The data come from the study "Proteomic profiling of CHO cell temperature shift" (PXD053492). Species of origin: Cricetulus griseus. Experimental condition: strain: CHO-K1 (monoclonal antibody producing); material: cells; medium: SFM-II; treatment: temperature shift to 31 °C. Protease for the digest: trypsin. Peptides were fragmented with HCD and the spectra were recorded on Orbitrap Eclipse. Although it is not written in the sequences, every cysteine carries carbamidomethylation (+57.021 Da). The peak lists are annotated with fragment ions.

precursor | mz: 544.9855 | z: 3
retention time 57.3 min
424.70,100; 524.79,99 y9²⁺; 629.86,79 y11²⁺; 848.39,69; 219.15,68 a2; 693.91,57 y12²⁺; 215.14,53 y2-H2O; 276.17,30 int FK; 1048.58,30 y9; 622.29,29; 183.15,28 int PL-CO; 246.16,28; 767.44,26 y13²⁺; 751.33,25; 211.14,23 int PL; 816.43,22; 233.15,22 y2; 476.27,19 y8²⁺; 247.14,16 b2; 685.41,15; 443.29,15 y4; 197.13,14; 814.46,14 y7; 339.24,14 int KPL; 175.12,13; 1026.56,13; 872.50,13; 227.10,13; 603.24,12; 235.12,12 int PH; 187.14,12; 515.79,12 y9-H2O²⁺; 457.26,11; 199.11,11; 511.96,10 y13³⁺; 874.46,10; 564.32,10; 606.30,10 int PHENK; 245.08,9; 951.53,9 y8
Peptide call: VFKPLPHENKPLTL
Certainty: almost certain
Modified residues: none | Elemental formula: C78H125N19O19 | Precursor error: -3.2 ppm | Intensity explained: 60% | Bonds covered: 8 of 13 | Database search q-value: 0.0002 | From protein: Cystatin-B (Cstb, G3IKQ6) | Taxon: Cricetulus griseus | Precursor neutral mass: 1631.935 Da